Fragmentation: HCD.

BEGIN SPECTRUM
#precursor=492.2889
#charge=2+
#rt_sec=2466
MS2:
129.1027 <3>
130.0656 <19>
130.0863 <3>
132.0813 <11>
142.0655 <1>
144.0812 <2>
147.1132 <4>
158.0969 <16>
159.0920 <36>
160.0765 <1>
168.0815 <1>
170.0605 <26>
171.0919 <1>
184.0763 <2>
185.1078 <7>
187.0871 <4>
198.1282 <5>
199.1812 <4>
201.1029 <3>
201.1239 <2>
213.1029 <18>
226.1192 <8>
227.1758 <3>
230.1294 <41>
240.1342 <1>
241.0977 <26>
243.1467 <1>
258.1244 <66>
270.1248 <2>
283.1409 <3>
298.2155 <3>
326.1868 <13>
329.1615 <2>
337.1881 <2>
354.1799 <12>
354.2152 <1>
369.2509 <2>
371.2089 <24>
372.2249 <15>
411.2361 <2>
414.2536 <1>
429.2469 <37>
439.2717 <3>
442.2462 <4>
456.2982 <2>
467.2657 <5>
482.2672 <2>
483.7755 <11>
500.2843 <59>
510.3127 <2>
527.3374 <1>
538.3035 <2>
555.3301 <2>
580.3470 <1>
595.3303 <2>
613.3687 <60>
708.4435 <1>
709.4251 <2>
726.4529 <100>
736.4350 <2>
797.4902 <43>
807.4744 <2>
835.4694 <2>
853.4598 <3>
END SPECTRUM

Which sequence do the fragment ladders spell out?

The neutral mass is 982.563 Da for the 2+ precursor at m/z 492.2889.

y series (read from the C-terminus; start 19.018, water plus a proton):
y1 147.1132: +128.0954 = K
y3 372.2249: +225.1117 = a gap consistent with P + Q
y4 429.2469: +57.0220 = G
y5 500.2843: +71.0374 = A
y6 613.3687: +113.0844 = L/I
y7 726.4529: +113.0842 = L/I
y8 797.4902: +71.0373 = A
MH+ minus the last y ion: 186.08 = W

The b ions, taken from the N-terminus, build up from a proton (1.007):
b2 258.1244: +257.1171 = a gap consistent with A + W, or E + Q
b3 371.2089: +113.0845 = L/I
b5 555.3301: +184.1212 = a gap consistent with A + L/I

Partial sequence: WALLAG{225.1117}K. L is written for L/I.

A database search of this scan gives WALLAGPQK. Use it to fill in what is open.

Gap 225.1117 -> PQ (225.111)
Total: 982.560 Da calculated, 982.563 Da from the precursor.

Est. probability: 99%
Peak labels:
- 129.1027: y1-H2O
- 130.0863: y1-NH3
- 147.1132: y1
- 159.0920: imm(W)
- 199.1812: int(LL-CO)
- 226.1192: int(PQ)
- 227.1758: int(LL)
- 230.1294: a2
- 258.1244: b2
- 283.1409: int(GPQ)
- 298.2155: int(ALL)
- 354.1799: int(AGPQ)
- 354.2152: y3-H2O
- 369.2509: int(ALLA)
- 371.2089: b3
- 372.2249: y3
- 411.2361: y4-H2O
- 429.2469: y4
- 483.7755: precursor-NH3++
- 500.2843: y5
- 527.3374: a5
- 555.3301: b5
- 613.3687: y6
- 709.4251: y7-NH3
- 726.4529: y7
- 797.4902: y8